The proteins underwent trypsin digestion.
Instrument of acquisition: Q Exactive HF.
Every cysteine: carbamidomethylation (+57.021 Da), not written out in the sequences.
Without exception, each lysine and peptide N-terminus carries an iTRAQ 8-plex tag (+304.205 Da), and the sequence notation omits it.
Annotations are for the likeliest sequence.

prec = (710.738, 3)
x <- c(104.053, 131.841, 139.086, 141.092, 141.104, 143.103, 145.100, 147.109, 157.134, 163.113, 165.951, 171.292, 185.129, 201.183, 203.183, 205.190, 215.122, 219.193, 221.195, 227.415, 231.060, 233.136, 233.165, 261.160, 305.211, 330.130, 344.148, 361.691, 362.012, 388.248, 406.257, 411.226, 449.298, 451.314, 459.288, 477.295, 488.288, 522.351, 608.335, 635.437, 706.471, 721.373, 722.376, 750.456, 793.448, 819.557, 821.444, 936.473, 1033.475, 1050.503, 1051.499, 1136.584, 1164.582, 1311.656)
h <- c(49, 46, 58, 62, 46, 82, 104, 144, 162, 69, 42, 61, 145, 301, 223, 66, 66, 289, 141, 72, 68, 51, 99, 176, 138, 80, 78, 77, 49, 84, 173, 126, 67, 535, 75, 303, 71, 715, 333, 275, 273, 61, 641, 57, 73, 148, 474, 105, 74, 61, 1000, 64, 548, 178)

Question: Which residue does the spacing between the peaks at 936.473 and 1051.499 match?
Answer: A gap of 115.026 fits aspartate (D), residue mass 115.027.

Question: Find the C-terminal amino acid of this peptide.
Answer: That is lysine (K).

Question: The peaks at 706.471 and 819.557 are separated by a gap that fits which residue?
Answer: For a gap of 113.086, the match is leucine or isoleucine (L/I), with residue mass 113.084.

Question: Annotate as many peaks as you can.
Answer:
1051.499  b7
522.351  y2
722.376  b4
1164.582  b8
451.314  y1
821.444  b5
608.335  b3
477.295  b2
635.437  y3
706.471  y4
1311.656  b9
261.160  int LF
406.257  b1
157.134  int LA-CO
819.557  y5
185.129  int LA
305.211  intact tag
936.473  b6
233.165  int LF-CO
330.130  int VN(+0.98)D
459.288  b2-H2O
793.448  a5
231.060  int N(+0.98)D
449.298  a2
1136.584  a8
104.053  imm(M)

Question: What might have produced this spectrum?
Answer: TAMNVN(+0.98)DLFLAIAK, probability 99%

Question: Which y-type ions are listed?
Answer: y1, y2, y3, y4 and y5.

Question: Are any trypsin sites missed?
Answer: The peptide contains none.